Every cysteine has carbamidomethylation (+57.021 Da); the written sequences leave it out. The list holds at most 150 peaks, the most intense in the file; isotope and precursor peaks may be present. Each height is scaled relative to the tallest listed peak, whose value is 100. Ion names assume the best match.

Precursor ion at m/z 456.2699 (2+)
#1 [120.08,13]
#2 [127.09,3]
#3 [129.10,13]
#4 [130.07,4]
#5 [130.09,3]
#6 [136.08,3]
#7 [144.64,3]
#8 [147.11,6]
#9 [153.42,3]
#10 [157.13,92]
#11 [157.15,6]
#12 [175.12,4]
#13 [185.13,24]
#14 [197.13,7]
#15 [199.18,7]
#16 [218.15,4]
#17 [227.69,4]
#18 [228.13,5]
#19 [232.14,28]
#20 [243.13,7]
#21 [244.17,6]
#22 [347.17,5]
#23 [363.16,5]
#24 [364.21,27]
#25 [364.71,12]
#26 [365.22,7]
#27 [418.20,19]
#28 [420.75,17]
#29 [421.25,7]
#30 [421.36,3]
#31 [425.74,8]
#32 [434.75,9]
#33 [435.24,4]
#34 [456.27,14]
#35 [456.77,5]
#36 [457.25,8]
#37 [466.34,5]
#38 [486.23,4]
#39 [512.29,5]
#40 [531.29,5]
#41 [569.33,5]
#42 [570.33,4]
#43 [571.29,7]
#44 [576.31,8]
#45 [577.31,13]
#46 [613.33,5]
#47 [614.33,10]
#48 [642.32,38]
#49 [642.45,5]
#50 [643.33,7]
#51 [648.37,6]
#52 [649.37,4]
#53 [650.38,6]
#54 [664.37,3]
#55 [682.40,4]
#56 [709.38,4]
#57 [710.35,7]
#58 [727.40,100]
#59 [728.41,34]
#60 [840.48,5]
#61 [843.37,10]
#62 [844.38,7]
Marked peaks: y1 = 175.12 | y2 = 232.14 | y3 = 347.17 | y4 = 418.20 | y5 = 531.29 | y6 = 614.33 | y7 = 727.40 | y7²⁺ = 364.21 | y8 = 840.48 | y8²⁺ = 420.75 | b2 = 185.13 | a2 = 157.13 | internal LT[Dehydrated] = 197.13 | y7²⁺+i = 364.71 | y7+i = 728.41
Rank 1: ALLT[Dehydrated]LADGR
Confidence: probable
Mods: dehydration on T4
Formula: C40H70N12O12
Calculated mass: 910.5236 Da
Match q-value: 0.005
Species: Homo sapiens
Residues the ladder does not order: none

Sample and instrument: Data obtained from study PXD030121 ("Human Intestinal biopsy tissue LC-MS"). Sample organism: Homo sapiens. The digest was prepared with trypsin. Acquisition: HCD on Orbitrap Exploris 480.